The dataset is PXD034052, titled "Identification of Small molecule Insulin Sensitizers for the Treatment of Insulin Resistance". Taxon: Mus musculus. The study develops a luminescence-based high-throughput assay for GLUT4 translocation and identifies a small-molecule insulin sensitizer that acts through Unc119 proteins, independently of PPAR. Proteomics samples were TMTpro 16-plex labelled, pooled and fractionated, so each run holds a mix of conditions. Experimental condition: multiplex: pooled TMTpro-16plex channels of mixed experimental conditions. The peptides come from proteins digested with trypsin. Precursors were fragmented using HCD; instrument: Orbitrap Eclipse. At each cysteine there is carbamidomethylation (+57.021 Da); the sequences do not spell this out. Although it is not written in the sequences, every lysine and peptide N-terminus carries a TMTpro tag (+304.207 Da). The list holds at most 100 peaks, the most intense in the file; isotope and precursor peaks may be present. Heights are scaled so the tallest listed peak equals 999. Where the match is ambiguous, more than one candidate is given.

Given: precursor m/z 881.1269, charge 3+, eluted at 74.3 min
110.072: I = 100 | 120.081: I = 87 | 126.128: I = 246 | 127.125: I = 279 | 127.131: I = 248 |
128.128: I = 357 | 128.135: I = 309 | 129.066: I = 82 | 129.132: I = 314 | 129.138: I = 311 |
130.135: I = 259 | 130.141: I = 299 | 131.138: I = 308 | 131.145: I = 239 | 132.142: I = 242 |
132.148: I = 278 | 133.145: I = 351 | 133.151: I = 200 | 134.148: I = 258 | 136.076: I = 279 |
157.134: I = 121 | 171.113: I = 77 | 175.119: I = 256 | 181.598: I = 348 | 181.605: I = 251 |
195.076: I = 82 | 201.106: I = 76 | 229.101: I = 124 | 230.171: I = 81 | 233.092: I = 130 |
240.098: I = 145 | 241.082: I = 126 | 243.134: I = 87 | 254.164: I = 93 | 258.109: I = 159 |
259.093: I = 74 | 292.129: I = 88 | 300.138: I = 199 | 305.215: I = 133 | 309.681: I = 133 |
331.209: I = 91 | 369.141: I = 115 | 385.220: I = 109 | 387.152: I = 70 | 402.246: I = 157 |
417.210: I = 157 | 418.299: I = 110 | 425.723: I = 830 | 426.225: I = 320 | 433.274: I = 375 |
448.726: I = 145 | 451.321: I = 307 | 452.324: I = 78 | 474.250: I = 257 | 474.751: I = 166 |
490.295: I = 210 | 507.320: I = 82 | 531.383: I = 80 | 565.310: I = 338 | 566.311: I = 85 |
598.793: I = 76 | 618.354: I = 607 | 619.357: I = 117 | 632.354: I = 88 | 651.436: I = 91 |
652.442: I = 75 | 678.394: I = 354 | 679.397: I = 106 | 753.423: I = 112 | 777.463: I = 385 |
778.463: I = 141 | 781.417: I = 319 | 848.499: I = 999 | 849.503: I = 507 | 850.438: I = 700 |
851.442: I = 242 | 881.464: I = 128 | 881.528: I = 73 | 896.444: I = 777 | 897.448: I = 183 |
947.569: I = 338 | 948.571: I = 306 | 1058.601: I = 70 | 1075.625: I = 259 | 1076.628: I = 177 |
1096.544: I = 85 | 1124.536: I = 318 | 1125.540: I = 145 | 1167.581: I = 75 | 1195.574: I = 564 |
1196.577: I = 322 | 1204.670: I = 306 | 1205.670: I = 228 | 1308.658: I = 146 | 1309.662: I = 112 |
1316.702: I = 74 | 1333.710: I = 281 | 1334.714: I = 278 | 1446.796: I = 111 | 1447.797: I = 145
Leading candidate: QGQYS[Formyl]PMAIEEQVAVIYAGVR (confidence 0.90)
Mods: formylation on S5; Theoretical neutral mass: 2640.3542 Da; Mass error: +1.8 ppm; Share of listed intensity explained: 75%; Residues the ladder does not order: P6-M7, G19-V20
Peak assignments:
126.128,tag reporter
127.125,tag reporter
127.131,tag reporter
128.128,tag reporter
128.135,tag reporter
129.066,int(AG)
129.132,tag reporter
129.138,tag reporter
130.135,tag reporter
130.141,tag reporter
131.138,tag reporter
131.145,tag reporter
132.142,tag reporter
132.148,tag reporter
133.145,tag reporter
133.151,tag reporter
134.148,tag reporter
136.076,immonium Y
171.113,int(VA)
175.119,y(1)
201.106,int(PM-CO)
229.101,int(PM)
240.098,int(EQ-H2O)
241.082,int(EE-H2O)
243.134,int(IE)
258.109,int(EQ)
259.093,int(EE)
292.129,int(QY)
300.138,int(PMA)
305.215,intact tag
331.209,y(3)
369.141,int(EEQ-H2O)
385.220,y(4)-NH3
387.152,int(EEQ)
402.246,y(4)
433.274,b(1)
490.295,b(2)
565.310,y(5)
566.311,y(5) M+1
618.354,b(3)
619.357,b(3) M+1
678.394,y(6)
679.397,y(6) M+1
753.423,a(4)
777.463,y(7)
778.463,y(7) M+1
781.417,b(4)
848.499,y(8)
849.503,y(8) M+1
896.444,b(5)
897.448,b(5) M+1
947.569,y(9)
948.571,y(9) M+1
1058.601,y(10)-NH3
1075.625,y(10)
1076.628,y(10) M+1
1096.544,y(20)-NH3 2+
1124.536,b(7)
1125.540,b(7) M+1
1167.581,a(8)
1195.574,b(8)
1196.577,b(8) M+1
1204.670,y(11)
1205.670,y(11) M+1
1308.658,b(9)
1309.662,b(9) M+1
1333.710,y(12)
1334.714,y(12) M+1
1446.796,y(13)
1447.797,y(13) M+1